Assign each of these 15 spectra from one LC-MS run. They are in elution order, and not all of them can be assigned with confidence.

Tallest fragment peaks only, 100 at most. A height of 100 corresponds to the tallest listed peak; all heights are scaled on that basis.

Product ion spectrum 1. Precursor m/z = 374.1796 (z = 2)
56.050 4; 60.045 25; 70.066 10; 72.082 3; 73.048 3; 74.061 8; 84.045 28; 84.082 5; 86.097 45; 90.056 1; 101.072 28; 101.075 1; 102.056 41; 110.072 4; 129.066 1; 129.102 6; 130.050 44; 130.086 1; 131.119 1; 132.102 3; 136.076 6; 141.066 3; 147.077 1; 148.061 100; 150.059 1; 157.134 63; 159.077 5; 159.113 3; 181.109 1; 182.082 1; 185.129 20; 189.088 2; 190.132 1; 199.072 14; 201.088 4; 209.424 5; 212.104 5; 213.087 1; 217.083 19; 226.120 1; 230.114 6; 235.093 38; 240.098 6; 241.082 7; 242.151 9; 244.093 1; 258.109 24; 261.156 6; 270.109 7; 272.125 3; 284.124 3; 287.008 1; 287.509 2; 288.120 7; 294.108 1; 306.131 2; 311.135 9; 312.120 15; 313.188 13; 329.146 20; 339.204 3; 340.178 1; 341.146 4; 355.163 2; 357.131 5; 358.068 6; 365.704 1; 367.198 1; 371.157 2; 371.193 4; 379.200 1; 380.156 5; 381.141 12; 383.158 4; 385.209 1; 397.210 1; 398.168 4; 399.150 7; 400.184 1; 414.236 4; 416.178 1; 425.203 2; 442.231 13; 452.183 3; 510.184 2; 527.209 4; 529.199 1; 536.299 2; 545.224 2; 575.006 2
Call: none found

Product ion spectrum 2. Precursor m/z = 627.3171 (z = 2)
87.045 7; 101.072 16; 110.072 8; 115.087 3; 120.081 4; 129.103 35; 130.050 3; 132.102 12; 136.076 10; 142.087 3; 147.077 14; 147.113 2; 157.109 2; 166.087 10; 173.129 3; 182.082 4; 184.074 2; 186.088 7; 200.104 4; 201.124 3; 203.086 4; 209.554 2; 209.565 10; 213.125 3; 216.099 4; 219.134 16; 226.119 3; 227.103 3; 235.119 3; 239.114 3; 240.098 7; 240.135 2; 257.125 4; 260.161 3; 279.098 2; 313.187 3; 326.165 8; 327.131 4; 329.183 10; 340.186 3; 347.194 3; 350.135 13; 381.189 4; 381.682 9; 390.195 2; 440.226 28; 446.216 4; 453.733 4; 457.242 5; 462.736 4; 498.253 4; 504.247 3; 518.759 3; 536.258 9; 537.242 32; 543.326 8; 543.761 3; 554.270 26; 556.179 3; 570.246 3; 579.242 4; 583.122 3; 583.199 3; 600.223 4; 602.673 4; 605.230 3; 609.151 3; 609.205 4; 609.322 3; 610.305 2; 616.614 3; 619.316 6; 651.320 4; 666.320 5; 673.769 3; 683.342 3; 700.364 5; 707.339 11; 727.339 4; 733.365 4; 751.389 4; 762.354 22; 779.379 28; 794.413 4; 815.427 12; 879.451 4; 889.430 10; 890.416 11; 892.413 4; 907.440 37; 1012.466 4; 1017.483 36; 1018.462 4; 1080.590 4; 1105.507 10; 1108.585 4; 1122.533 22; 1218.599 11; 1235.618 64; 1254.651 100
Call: QPRGDPQQQSI (98%)
Share of listed intensity explained: 40%
Order not shown by the fragments: Q1-P2, R3-D5
What each peak is:
907.44	b8
1017.48	b9-18
537.24	b5-17
779.38	b7
554.27	b5
762.35	b7-17
1122.53	b10
101.07	a1
219.13	y2
132.10	y1
890.42	b8-17
329.18	y3-18
1105.51	b10-17
889.43	b8-18
381.68	b7-17^2
536.26	b5-18
326.17	b6^2
700.36	y6
457.24	y4-18
751.39	a7
879.45	a8
381.19	b7-18^2
651.32	b6
226.12	b2
683.34	y6-17
347.19	y3
201.12	y2-18
390.20	b7^2

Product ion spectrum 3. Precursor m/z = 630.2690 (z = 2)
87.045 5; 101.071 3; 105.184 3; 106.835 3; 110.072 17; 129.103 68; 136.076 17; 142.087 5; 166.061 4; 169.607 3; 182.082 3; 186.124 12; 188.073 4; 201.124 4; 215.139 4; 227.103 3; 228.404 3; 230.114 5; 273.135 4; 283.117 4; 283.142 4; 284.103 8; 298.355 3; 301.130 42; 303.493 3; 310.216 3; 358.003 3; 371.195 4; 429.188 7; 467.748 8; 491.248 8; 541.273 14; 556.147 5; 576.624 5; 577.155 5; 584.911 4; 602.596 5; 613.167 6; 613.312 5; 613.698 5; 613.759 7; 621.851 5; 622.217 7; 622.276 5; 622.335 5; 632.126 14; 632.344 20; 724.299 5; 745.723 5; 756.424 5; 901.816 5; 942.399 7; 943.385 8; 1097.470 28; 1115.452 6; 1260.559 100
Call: no reliable match

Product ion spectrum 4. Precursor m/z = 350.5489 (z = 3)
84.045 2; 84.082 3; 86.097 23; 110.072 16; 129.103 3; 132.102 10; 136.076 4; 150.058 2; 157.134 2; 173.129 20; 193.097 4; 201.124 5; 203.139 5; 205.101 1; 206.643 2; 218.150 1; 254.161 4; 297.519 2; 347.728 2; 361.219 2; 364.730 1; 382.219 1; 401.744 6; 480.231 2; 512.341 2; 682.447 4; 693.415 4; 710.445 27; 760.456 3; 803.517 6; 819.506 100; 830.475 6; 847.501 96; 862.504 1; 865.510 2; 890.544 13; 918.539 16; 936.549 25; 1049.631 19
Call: RVRQLGHAL (85%)
Share of listed intensity explained: 77%
Order not shown by the fragments: R1-R3, Q4-G6
What each peak is:
819.51	a7
847.50	b7
710.45	b6
86.10	L/I immonium
1049.63	parent
110.07	H immonium
918.54	b8
890.54	a8
132.10	y1
830.48	b7-17
203.14	y2
693.42	b6-17
682.45	a6
84.05	Q-17 immonium
206.64	b3^2

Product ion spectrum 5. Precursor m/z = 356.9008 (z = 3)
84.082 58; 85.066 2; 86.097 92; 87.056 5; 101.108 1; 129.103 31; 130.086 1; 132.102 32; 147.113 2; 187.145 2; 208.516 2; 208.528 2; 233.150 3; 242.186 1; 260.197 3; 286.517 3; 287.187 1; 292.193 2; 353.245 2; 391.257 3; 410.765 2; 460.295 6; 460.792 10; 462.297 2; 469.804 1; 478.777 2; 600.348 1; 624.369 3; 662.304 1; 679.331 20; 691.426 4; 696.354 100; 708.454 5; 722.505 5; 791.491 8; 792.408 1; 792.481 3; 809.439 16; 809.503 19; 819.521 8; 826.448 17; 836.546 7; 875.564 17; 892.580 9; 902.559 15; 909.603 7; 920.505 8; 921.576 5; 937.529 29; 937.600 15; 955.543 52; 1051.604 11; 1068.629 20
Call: no confident match

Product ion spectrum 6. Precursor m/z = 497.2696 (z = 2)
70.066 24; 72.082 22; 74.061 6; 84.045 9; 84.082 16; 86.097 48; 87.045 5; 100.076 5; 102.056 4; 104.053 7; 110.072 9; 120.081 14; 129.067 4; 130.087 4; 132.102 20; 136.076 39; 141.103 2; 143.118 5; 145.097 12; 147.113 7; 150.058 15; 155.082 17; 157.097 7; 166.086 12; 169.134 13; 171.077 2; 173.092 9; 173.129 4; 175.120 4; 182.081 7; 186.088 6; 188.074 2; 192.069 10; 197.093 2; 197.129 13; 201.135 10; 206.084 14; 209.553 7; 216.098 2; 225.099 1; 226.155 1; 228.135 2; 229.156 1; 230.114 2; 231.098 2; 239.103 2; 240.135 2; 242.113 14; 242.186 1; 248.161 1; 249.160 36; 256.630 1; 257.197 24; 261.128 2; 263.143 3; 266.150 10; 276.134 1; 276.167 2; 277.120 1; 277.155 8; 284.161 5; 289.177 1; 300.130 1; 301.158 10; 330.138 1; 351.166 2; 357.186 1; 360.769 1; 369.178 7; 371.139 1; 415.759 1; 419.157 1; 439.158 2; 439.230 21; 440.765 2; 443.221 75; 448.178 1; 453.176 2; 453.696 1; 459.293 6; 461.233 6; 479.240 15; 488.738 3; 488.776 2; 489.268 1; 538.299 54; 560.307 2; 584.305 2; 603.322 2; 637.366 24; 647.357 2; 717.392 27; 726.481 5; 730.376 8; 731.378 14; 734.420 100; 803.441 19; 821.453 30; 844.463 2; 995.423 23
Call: ATSPVVYTR (90%)
Share of listed intensity explained: 46%
Order not shown by the fragments: A1-T2
What each peak is:
734.42	y6
538.30	y4
136.08	Y immonium
821.45	y7
717.39	y6-17
70.07	P immonium
637.37	y5
72.08	V immonium
439.23	y3
803.44	y7-18
155.08	b2-18
242.11	b3-18
169.13	int. PV-28
197.13	int. PV
145.10	a2
266.15	int. SPV-18
173.09	b2
74.06	T immonium
284.16	int. SPV
175.12	y1
560.31	int. PVVYT
276.17	y2

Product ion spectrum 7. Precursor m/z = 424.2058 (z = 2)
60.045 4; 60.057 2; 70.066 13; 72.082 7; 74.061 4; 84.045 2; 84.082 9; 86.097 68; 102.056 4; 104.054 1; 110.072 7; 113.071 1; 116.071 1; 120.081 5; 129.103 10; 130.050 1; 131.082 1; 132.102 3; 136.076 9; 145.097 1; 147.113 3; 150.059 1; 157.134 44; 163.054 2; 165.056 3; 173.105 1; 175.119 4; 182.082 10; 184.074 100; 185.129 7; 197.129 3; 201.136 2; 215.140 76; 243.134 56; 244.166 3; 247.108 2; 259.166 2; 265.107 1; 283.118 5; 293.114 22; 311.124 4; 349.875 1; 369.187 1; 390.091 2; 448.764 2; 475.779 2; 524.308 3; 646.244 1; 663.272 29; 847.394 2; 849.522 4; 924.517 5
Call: unidentified

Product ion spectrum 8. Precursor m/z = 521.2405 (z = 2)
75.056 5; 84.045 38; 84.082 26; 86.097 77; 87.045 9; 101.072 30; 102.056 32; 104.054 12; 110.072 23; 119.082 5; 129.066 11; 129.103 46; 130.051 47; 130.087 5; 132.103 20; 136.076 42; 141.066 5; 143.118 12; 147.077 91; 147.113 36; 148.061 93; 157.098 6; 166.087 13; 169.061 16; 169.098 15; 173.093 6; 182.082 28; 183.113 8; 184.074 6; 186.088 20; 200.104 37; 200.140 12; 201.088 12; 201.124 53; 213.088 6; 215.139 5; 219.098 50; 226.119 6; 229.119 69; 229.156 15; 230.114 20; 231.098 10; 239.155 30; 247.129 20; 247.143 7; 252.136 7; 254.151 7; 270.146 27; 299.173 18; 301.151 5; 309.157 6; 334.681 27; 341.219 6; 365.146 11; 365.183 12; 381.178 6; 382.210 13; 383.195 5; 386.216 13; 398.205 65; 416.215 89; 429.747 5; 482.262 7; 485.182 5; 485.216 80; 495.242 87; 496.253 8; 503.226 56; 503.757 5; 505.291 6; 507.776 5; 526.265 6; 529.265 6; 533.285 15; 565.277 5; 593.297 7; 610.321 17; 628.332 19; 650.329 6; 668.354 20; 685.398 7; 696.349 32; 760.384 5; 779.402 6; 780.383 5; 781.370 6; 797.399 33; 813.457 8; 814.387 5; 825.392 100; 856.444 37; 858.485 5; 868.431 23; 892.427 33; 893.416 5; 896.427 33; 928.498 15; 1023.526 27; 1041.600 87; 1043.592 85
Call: no confident match

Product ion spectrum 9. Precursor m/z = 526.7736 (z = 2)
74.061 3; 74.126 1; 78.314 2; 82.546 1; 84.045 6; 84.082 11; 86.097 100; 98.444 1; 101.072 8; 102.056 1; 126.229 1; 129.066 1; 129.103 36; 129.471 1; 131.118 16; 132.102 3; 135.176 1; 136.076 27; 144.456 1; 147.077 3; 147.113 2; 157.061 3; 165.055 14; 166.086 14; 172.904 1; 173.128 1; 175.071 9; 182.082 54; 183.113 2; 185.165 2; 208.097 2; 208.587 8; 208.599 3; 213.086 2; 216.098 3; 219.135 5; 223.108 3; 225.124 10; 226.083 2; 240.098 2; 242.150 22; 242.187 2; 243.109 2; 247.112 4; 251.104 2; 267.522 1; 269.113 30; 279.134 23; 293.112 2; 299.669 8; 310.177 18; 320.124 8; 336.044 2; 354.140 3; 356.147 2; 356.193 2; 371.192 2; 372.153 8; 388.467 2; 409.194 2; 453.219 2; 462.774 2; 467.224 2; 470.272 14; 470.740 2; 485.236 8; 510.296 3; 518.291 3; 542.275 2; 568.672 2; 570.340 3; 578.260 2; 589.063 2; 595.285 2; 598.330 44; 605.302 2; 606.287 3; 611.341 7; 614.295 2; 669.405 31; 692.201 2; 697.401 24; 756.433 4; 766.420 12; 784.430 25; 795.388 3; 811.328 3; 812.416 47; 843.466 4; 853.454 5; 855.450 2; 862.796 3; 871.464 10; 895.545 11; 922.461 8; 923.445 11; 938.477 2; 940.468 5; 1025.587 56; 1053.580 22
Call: RLAEQVSSY (90%)
Share of listed intensity explained: 45%
Order not shown by the fragments: R1-E4
What each peak is:
86.10	L/I immonium
182.08	y1
598.33	b5
669.41	a6
269.11	y2
136.08	Y immonium
784.43	b7
697.40	b6
470.27	b4
766.42	b7-18
871.46	b8
101.07	Q immonium
299.67	b5^2
84.05	E-18 immonium
853.45	b8-18
843.47	a8
756.43	a7
570.34	a5
251.10	y2-18
356.15	y3
102.06	E immonium

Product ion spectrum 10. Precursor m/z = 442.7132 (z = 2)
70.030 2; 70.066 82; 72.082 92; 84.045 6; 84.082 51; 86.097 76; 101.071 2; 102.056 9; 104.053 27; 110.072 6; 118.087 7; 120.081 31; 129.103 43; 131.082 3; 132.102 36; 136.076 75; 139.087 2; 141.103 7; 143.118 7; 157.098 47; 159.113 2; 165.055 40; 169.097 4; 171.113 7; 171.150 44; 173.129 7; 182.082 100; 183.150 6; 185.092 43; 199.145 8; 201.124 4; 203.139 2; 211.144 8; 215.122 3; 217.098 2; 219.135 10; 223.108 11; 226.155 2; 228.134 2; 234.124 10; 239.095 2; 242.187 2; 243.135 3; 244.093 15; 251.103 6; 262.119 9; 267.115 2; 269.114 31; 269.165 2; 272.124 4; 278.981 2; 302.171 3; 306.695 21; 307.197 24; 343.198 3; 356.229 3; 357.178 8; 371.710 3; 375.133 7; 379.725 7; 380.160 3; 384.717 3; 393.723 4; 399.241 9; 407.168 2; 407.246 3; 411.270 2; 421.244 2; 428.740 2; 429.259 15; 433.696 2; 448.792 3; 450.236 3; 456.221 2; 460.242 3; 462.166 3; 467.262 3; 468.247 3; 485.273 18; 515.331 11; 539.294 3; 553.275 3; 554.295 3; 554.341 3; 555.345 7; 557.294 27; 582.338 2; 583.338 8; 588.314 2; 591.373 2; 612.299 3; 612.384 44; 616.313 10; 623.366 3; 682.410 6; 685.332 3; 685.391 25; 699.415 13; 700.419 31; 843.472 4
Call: no peptide assigned

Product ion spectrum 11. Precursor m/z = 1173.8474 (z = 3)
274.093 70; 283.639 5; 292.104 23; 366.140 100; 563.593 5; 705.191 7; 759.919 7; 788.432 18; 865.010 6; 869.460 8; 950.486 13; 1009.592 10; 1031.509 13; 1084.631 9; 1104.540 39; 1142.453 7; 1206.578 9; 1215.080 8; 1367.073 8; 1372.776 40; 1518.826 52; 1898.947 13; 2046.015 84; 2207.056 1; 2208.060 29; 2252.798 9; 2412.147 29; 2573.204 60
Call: unknown

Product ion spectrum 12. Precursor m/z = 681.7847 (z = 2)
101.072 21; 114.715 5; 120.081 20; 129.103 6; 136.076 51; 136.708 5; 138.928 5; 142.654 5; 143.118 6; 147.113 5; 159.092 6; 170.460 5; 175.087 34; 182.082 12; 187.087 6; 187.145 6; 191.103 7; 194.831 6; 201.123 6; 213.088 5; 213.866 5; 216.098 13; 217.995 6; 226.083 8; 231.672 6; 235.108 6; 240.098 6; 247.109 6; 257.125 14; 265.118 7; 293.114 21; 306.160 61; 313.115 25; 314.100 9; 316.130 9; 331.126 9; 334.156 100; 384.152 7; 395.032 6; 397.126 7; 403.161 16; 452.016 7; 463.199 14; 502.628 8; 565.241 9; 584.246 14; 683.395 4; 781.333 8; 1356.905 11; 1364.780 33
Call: no peptide assigned

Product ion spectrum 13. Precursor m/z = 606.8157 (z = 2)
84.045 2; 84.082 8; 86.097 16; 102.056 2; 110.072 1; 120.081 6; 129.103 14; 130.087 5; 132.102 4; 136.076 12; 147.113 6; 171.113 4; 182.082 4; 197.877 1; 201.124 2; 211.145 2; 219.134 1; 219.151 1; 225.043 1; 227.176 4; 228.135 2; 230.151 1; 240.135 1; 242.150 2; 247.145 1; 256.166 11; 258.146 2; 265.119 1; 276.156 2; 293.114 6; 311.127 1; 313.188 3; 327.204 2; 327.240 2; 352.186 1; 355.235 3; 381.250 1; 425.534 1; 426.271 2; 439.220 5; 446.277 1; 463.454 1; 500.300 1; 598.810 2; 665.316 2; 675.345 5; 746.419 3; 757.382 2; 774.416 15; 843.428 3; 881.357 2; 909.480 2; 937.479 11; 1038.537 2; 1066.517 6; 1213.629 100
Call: RIEEFVYEK (80%); or RVEEFLYEK (10%)
Another sequence also explains some of the peaks.
What each peak is (best match):
86.10	L/I immonium
774.42	b6
129.10	y1-18
136.08	Y immonium
937.48	b7
84.08	K-17 immonium
147.11	y1
1066.52	b8
120.08	F immonium
675.35	b5
130.09	y1-17
439.22	y3
746.42	a6
102.06	E immonium
84.05	E-18 immonium
276.16	y2
909.48	a7
258.15	y2-18

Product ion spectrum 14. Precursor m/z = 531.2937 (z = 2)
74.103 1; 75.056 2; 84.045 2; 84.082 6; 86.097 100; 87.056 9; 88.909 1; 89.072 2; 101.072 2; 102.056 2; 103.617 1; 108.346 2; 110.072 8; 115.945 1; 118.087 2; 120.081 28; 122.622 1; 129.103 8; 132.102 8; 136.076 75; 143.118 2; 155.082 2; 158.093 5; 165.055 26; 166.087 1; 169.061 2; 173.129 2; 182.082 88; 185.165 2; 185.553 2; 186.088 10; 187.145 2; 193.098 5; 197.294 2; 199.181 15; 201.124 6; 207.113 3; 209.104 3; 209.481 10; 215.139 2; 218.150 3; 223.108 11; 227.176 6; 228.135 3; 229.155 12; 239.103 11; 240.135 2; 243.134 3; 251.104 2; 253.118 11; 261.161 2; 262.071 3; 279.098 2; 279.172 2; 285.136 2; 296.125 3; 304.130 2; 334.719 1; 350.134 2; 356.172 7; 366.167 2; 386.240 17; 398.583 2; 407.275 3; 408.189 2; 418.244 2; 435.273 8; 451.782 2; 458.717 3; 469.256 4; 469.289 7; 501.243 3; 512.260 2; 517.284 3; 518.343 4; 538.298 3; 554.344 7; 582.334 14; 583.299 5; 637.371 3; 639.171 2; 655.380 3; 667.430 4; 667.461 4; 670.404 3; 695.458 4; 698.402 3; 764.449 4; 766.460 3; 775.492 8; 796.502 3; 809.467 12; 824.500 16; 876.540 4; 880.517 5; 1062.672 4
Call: LLAHFINAY (75%)
What each peak is:
86.10	L/I immonium
182.08	y1
136.08	Y immonium
120.08	F immonium
199.18	a2
582.33	b5
809.47	b7
253.12	y2
186.09	int. NA
87.06	N immonium
110.07	H immonium
435.27	b4
356.17	int. AHF
554.34	a5
227.18	b2
880.52	b8
158.09	int. NA-28
469.26	int. LAHF
209.10	int. AH
228.14	int. IN
407.28	a4
285.14	int. HF
512.26	int. HFIN
261.16	int. FI
350.13	y3-17

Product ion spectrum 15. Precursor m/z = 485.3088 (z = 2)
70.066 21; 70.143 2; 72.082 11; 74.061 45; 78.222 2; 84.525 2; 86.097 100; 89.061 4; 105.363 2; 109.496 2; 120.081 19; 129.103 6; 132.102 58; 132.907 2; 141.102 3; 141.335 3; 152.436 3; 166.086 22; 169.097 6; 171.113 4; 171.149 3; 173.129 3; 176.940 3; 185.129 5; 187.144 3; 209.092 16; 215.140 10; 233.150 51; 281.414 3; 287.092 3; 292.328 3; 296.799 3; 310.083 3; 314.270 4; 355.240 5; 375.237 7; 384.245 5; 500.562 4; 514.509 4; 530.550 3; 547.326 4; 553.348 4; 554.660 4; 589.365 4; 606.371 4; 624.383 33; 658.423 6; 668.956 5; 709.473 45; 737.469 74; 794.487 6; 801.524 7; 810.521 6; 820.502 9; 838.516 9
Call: APVRISITL (70%)
What each peak is:
86.10	L/I immonium
737.47	b7
132.10	y1
233.15	y2
74.06	T immonium
709.47	a7
624.38	b6
70.07	P immonium
72.08	V immonium
215.14	y2-18
838.52	b8
820.50	b8-18
801.52	y7
169.10	b2
810.52	a8
553.35	int. PVRIS
606.37	b6-18
141.10	a2

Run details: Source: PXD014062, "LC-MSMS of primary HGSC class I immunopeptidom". The sample originates from Homo sapiens. Survey of the MHC class I immunopeptidome of primary high-grade serous ovarian cancer tumors to find tumor-specific antigens, including those from non-exonic and aberrantly expressed sequences. Each tumor was analysed separately, with some tumors injected twice; there are no treatment or control groups. The sample: material: ovarian tumor tissue; clinical group: high-grade serous ovarian carcinoma; extract: MHC class I immunoprecipitated peptides (W6/32). The experiment did not involve protease digestion of the sample. Data acquired on Q Exactive HF.